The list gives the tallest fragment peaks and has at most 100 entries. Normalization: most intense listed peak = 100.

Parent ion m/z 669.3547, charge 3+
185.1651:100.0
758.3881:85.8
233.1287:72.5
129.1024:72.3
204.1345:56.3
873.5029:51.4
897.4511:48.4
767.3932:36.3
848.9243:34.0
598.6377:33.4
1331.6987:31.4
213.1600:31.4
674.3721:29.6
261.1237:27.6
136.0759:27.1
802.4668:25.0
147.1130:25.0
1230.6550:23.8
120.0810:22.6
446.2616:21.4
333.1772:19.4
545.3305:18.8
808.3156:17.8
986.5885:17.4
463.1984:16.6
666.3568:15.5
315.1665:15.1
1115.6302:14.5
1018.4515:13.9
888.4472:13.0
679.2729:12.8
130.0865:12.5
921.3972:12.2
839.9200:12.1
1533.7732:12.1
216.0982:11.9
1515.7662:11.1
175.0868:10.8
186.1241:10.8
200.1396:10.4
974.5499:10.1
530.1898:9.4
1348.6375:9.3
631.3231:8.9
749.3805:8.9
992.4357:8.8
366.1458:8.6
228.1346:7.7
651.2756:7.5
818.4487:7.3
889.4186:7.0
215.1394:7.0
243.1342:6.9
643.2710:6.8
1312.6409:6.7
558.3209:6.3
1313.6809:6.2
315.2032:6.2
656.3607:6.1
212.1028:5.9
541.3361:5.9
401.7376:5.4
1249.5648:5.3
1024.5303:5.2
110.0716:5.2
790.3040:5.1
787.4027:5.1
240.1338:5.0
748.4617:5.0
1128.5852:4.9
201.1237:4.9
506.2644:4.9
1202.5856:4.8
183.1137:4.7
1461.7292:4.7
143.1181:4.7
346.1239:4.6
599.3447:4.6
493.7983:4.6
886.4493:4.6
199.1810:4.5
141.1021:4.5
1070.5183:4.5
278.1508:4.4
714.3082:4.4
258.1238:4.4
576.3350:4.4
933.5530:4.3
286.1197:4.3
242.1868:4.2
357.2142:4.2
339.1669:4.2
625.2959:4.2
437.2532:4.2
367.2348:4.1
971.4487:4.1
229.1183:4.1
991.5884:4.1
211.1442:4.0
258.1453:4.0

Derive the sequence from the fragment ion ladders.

The neutral mass calculated from the precursor m/z 669.3547 and charge 3+ is 2005.042 Da.

y ladder, read from the C-terminal end, beginning with water plus a proton (19.018):
y1 147.1130: +128.0952 = K
y2 204.1345: +57.0215 = G
y3 333.1772: +129.0427 = E
y4 446.2616: +113.0844 = L/I
y5 545.3305: +99.0689 = V
y6 674.3721: +129.0416 = E
y7 802.4668: +128.0947 = K
y8 873.5029: +71.0361 = A
y9 986.5885: +113.0856 = L/I
y10 1115.6302: +129.0417 = E
y11 1230.6550: +115.0248 = D
y12 1331.6987: +101.0437 = T
y 1533.7732: +202.0745 = tentatively A + M, or D + S, order unknown
Delta mass, final y ion to intact peptide (MH+): 472.28 = residues left unassigned

b ladder, read from the N-terminal end, beginning with a proton (1.007):
b2 213.1600: +212.1527 = tentatively L/I + V, order unknown
b 1461.7292: +1248.5692 = residues left unassigned

b 213.1600 plus y 1533.7732 differs from the neutral mass plus two protons by 260.12 = tentatively L/I + M(+15.99), or P + Y, order unknown

From these steps alone: (212.1527 Da)(260.12 Da)(202.0745 Da)TDELAKEVLEGK. I and L are not distinguished.

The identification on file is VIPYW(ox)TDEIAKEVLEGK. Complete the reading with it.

VI weighs 212.152, for the gap of 212.1527.
PY weighs 260.116, for the gap of 260.12.
W(ox) weighs 202.074, for the gap of 202.0745.
Whole peptide: calculated 2005.041 Da, measured 2005.042.

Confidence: almost certain, 99%
Ion assignments: y1 (147.1130); y2 (204.1345); y3 (333.1772); y4 (446.2616); y5 (545.3305); y6 (674.3721); y7 (802.4668); y7(2+) (401.7376); y8 (873.5029); y8(2+) (437.2532); y9 (986.5885); y9(2+) (493.7983); y10 (1115.6302); y10(2+) (558.3209); y11 (1230.6550); y12 (1331.6987); y12(2+) (666.3568); y13 (1533.7732); y13(2+) (767.3932); y14(2+) (848.9243); y15(2+) (897.4511); y15(3+) (598.6377); b2 (213.1600); b12 (1461.7292); y1-H2O (129.1024); y1-NH3 (130.0865); y2-H2O (186.1241); y3-H2O (315.1665); y6-H2O (656.3607); y13-H2O (1515.7662); y14-H2O(2+) (839.9200); y15-H2O(2+) (888.4472); b6-H2O (758.3881); a2 (185.1651); AK internal (200.1396); EV-CO internal (201.1237); IP internal (211.1442); EI-CO internal (215.1394); EV internal (229.1183); PY-CO internal (233.1287); KE-H2O internal (240.1338); EI internal (243.1342); KE internal (258.1453); PY internal (261.1237); TDE internal (346.1239); KEV internal (357.2142); YW(ox) internal (366.1458); PYW(ox) internal (463.1984); PYW(ox)TD internal (679.2729); PYW(ox)TDE internal (808.3156); immonium Y (136.0759)